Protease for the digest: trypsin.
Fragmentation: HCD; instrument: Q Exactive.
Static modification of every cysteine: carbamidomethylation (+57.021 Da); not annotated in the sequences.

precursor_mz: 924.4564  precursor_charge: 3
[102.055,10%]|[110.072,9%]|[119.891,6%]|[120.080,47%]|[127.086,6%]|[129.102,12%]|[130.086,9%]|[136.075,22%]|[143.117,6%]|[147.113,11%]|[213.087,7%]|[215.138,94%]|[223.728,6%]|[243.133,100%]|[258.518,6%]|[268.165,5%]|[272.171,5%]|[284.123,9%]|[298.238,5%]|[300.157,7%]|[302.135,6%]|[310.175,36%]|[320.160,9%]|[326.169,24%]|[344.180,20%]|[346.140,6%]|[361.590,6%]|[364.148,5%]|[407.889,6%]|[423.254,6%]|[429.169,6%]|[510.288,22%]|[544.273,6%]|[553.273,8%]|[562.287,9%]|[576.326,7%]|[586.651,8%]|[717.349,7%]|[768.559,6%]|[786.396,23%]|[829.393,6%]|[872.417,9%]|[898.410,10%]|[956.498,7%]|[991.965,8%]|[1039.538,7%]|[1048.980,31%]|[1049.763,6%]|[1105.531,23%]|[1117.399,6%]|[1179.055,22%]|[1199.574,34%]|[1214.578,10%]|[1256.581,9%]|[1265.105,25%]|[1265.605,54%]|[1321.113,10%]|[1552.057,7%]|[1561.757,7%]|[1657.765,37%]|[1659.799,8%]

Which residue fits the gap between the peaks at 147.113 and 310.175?
That is a gap of 163.062, so it matches tyrosine (Y) (residue mass 163.063).

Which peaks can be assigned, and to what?
Imm-E = 102.055, Imm-H = 110.072, Imm-F = 120.080, y_1-H2O = 129.102, y_1-NH3 = 130.086, Imm-Y = 136.075, y_1 = 147.113, internal PD = 213.087, a_2 = 215.138, b_2 = 243.133, y_2 = 310.175, internal TAF = 320.160, b_3-H2O = 326.169, b_3 = 344.180, internal FES = 364.148, y_3 = 423.254, y_4 = 510.288, b_5-H2O = 544.273, b_5 = 562.287, y_6 = 786.396, y_15 2+ = 829.393, y_8 = 956.498, y_18 2+ = 991.965, y_19 2+ = 1048.980, y_20 2+ = 1105.531, y_21 2+ = 1179.055, y_11 = 1199.574, y_22 2+ = 1214.578, y_23-NH3 2+ = 1256.581, y_23 2+ = 1265.105, y_23 2+ 13C = 1265.605, y_24-NH3 2+ = 1321.113, y_15 = 1657.765

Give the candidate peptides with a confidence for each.
IETAFINTSHPDFVGGEGIFESLYK (99%)